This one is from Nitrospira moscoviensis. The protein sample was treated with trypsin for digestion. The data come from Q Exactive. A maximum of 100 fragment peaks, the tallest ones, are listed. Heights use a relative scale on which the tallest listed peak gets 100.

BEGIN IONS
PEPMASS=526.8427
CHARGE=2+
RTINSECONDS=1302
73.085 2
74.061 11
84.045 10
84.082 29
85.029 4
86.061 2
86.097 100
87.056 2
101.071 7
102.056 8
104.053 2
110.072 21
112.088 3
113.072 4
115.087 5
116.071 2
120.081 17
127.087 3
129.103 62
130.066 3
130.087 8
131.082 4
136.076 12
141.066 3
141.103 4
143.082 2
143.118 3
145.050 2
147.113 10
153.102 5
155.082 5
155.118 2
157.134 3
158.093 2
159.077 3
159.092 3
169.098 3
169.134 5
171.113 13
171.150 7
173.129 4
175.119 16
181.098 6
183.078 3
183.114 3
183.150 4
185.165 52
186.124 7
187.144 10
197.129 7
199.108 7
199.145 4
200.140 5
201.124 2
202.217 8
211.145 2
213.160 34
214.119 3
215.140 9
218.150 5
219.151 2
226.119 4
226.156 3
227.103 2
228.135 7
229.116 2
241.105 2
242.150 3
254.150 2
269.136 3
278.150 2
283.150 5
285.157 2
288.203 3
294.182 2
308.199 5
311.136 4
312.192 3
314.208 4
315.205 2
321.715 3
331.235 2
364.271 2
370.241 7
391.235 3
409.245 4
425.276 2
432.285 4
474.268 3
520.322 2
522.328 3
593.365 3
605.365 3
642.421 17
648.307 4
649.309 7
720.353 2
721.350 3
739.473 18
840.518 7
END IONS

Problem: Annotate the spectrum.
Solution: y1 (147.113), y2 (218.150), y3 (331.235), y4 (432.285), y6 (642.421), y6 2+ (321.715), y7 (739.473), y7 2+ (370.241), y8 (840.518), b2 (213.160), b3 (314.208), y1-H2O (129.103), y1-NH3 (130.087), y2-H2O (200.140), y2-NH3 (201.124), a2 (185.165), int LTP-H2O (294.182), int PPI (308.199), int LTP (312.192), int LTPP (409.245), int PITI (425.276), int PPITI (522.328), int PPITIA (593.365), Imm-T (74.061), Imm-K-NH3 (84.082), Imm-L/I (86.097)

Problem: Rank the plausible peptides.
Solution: VLTPPITIAK
Confidence: near certain